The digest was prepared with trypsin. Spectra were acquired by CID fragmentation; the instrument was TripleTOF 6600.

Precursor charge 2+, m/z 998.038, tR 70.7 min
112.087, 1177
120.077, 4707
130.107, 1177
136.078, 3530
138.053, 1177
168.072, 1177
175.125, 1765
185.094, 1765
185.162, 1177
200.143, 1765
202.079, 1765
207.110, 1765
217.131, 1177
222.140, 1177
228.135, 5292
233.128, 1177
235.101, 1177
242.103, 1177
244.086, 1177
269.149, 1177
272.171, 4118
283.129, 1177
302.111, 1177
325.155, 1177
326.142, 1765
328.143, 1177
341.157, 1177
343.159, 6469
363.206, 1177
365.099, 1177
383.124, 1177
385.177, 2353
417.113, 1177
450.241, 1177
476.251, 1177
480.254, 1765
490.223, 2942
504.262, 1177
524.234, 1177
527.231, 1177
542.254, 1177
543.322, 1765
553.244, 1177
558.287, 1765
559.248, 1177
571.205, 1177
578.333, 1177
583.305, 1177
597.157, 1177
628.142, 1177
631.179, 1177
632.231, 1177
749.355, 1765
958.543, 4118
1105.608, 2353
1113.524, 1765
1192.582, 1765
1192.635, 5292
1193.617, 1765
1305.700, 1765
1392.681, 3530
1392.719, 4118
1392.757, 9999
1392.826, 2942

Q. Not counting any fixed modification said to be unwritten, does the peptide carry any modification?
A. No modifications to list.

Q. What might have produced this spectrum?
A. NLDFISLSFNSLTGTIPR
Estimated probability: 99%
Runners-up: none close

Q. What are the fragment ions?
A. 112.09 = Imm-R-NH3; 200.14 = a2; 228.14 = b2; 272.17 = y2; 325.16 = b3-H2O; 343.16 = b3; 490.22 = b4; 543.32 = y5; 958.54 = y9; 1105.61 = y10; 1192.64 = y11; 1305.70 = y12; 1392.76 = y13

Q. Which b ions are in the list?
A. b2, b3 and b4.

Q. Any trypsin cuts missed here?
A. Missed cleavages: none.

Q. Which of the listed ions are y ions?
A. y2, y5, y9, y10, y11, y12 and y13.

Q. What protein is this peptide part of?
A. Leucine-rich repeat-containing N-terminal plant-type domain-containing protein (G4B88_012294, A0A7J6I653), residues 147 to 164; the same sequence is also encoded elsewhere (other genes: 3).